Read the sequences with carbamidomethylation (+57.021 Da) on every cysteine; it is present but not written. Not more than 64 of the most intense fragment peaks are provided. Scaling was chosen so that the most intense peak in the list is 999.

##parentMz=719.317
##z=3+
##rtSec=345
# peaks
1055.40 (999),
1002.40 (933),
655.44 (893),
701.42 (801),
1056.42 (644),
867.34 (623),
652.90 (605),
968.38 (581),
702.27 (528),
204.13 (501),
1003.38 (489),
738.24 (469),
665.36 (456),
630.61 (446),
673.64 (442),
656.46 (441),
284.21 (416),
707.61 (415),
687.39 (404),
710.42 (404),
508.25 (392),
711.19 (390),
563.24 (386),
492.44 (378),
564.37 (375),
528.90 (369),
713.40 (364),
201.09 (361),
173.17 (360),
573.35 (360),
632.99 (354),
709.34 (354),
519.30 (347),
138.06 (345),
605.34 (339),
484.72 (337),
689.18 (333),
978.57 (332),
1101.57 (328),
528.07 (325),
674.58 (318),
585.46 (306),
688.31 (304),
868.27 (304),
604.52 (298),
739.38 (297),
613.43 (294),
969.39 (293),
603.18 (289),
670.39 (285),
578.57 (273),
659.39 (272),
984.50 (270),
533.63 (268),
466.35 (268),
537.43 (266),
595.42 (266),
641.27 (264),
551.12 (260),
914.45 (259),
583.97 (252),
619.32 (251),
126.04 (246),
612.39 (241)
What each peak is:
284.21	y2+
508.25	y4+
738.24	y6+
867.34	y7+
968.38	y8+
1055.40	y9+
528.07	y9++
613.43	y11++
978.57	y17++
652.90	y17+++
201.09	b2+
466.35	b8++
1002.40	b9+
1101.57	b10+
551.12	b10++
984.50	b9-H2O+
173.17	a2+
713.40	p-H2O+++
868.27	y7+ iso1
969.39	y8+ iso1
1003.38	b9+ iso1
1056.42	y9+ iso1
What it could be: {"AEENEKETAVSTEDDSHHK": 0.99}
Mods: none
Calculated mass: 2154.9301 Da
Matched intensity: 39%
Cleavages seen: 9 of 18
Protein: SPARC-like protein 1 (SPARCL1, Q14515)
Protein positions: 49-67
Taxon: Homo sapiens
Observed mass: 2154.929 Da
Specificity: one end was not made by the enzyme
Residues whose order the peaks leave open: A1-E2, E3-T8, S16-H17, H18-K19

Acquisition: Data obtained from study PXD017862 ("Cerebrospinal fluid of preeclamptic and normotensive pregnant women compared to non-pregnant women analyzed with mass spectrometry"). Sample origin: Homo sapiens. The study asks whether pregnancy-related proteins in cerebrospinal fluid are associated with preeclampsia. CSF collected at spinal anesthesia from preeclamptic women, normotensive pregnant women and non-pregnant women was compared by label-free proteomics. Protein cleavage by trypsin. The measurements used Orbitrap Fusion Lumos as the mass spectrometer and HCD for fragmentation. Fragment tolerance: 0.5 m/z.